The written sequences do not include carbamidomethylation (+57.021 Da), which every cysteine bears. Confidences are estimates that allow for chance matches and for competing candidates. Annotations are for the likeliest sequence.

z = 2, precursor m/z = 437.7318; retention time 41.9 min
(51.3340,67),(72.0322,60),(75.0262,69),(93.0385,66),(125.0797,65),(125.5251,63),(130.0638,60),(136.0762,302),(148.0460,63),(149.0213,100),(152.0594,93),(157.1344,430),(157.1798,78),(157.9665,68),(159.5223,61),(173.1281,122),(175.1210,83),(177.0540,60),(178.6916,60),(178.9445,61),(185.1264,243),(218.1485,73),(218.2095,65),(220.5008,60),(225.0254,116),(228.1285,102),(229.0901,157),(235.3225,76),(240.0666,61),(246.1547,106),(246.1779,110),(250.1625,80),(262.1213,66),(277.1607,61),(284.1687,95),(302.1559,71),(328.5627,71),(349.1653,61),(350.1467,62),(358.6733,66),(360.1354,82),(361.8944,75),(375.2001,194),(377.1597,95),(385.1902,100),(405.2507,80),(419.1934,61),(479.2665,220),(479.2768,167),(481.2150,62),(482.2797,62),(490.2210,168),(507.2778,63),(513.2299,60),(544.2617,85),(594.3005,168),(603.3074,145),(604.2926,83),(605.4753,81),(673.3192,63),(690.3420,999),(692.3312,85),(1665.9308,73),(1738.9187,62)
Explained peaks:
157.1344 a(2)
175.1210 y(1)
185.1264 b(2)
246.1547 y(2)
302.1559 y(5) 2+
375.2001 y(3)
490.2210 y(4)
603.3074 y(5)
673.3192 y(6)-NH3
690.3420 y(6)
Best hit: ALSLDEAR (prob. 0.99)
Formula: C36H63N11O14; Precursor error: -7.5 ppm; Bonds covered: 6 of 7; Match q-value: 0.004; Species: Chlamydomonas reinhardtii; Observed mass: 873.449 Da

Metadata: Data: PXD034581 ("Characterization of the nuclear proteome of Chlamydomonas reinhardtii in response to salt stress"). The biological source of the sample is Chlamydomonas reinhardtii. Nuclei isolated and nuclear proteins extracted (CelLytic PN kit); DTT reduction, iodoacetamide alkylation, trypsin digestion, C18 STAGE-tip desalting; nanoLC (Acquity, BEH130 C18, 85 min gradient) with CaptiveSpray on a Q-TOF maXis 3G, LC-MS/MS. Sample conditions: strain: CC-503 cw92 mt+; material: cells; extract: nuclear proteins; medium: TAP medium; time: 24 h. Enzymatic digestion was performed using trypsin. Instrument: maXis.